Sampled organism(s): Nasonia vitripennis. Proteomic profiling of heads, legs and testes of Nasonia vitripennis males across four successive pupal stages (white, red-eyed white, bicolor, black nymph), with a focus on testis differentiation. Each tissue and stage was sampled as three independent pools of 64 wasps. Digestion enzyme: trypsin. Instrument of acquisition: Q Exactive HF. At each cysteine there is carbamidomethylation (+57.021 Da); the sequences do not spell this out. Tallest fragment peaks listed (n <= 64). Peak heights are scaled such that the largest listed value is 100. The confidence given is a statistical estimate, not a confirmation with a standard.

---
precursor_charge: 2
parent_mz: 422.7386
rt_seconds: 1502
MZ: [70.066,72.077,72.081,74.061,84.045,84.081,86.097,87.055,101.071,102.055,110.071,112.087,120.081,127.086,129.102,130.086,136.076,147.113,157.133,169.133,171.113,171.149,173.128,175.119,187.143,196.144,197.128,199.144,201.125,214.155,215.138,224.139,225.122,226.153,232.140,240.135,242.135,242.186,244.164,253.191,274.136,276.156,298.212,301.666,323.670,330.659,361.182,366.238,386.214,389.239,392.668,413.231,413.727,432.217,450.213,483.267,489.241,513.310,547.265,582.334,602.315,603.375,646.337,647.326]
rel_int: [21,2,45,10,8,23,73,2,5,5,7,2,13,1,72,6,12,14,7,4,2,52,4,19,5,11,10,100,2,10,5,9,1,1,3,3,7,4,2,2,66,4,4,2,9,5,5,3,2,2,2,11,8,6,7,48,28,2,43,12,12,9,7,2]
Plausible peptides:
- VVVPGAM(+15.99)R, probability 95%
PTMs: oxidation on M7
Molecular formula: C36H65N11O10S
Precursor error: -1.2 ppm
Backbone bonds with an ion: 4 of 7
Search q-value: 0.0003
Protein match: Large ribosomal subunit protein uL13 (100118263, A0A7M7LRT6)
Protein positions: 120-127
Residues the ladder does not order: G5-M7
Assigned peaks: 199.14 b2; 274.14 y5++; 171.15 a2; 483.27 y5-CH4SO; 72.08 imm V; 547.27 y5; 70.07 imm P; 175.12 y1; 582.33 y6-CH4SO; 197.13 int VP; 323.67 y6++; 450.21 y4; 646.34 y6; 298.21 b3; 169.13 int VP-CO; 386.21 y4-CH4SO; 112.09 imm R-NH3